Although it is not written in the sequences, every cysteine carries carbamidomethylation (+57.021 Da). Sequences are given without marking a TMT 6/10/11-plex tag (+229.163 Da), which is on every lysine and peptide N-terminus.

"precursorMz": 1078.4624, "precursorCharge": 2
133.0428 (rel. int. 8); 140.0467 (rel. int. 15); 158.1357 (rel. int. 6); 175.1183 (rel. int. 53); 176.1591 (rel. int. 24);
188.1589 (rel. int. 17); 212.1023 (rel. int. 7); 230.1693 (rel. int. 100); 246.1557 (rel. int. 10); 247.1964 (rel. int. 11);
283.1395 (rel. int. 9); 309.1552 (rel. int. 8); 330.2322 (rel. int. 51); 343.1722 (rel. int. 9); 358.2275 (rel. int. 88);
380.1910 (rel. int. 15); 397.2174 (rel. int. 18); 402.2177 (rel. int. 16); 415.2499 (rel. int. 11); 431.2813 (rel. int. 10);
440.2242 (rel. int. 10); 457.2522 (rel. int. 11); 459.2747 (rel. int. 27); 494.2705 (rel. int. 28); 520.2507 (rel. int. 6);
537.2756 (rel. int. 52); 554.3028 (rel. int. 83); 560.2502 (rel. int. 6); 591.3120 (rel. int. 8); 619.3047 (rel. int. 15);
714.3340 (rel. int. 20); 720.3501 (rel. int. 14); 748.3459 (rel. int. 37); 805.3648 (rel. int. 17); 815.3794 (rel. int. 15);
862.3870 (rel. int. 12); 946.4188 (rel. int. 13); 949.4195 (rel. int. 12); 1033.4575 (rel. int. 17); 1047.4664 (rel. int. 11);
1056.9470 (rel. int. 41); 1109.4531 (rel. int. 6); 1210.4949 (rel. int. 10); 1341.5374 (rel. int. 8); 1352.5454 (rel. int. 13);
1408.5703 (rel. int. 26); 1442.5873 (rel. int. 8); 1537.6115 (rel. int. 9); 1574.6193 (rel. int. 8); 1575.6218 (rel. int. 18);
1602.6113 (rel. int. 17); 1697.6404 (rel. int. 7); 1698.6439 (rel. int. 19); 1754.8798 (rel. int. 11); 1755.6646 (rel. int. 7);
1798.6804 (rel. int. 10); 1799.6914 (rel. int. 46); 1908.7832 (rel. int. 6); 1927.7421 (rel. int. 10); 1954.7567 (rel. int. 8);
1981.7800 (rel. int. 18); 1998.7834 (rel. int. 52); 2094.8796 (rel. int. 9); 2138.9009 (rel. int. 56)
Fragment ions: 175.1183 -> y1 | 246.1557 -> y2 | 457.2522 -> y4 | 554.3028 -> y5 | 714.3340 -> y6 | 815.3794 -> y7 | 946.4188 -> y8 | 1047.4664 -> y9 | 1408.5703 -> y13 | 1537.6115 -> y14 | 1697.6404 -> y15 | 1798.6804 -> y16 | 358.2275 -> b1 | 459.2747 -> b2 | 619.3047 -> b3 | 748.3459 -> b4 | 805.3648 -> b5 | 862.3870 -> b6 | 949.4195 -> b7 | 1109.4531 -> b8 | 1210.4949 -> b9 | 1341.5374 -> b10 | 1442.5873 -> b11 | 1602.6113 -> b12 | 343.1722 -> y3-NH3 | 440.2242 -> y4-NH3 | 537.2756 -> y5-NH3 | 330.2322 -> a1 | 431.2813 -> a2 | 591.3120 -> a3 | 720.3501 -> a4 | 1574.6193 -> a12 | 212.1023 -> int PN | 283.1395 -> int PNA | 309.1552 -> int PPN | 380.1910 -> int PPNA | 133.0428 -> immonium C(cam) | 230.1693 -> tag ion
Proposed peptides:
- QTCEGGSCTMTCPPNAR, probability 0.99
Modifications: only the fixed ones | Formula: C80[13C]4H139N26[15N]O31S4 | Error: -0.7 ppm | Share of listed intensity explained: 63% | Protein match: Uncharacterized protein (NEMVEDRAFT_v1g25271, A7SB25) | Residues: 147-163 | Protein's organism: Nematostella vectensis | Order not shown by the fragments: P14-N15

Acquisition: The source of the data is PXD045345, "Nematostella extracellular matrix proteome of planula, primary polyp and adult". The biological material was derived from Nematostella vectensis. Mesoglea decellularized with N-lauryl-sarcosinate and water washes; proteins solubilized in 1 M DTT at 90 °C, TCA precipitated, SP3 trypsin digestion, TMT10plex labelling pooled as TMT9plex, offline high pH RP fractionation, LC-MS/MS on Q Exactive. Sample conditions: material: decellularized mesoglea (extracellular matrix). Proteins were proteolysed with trypsin. Which instrument? Q Exactive.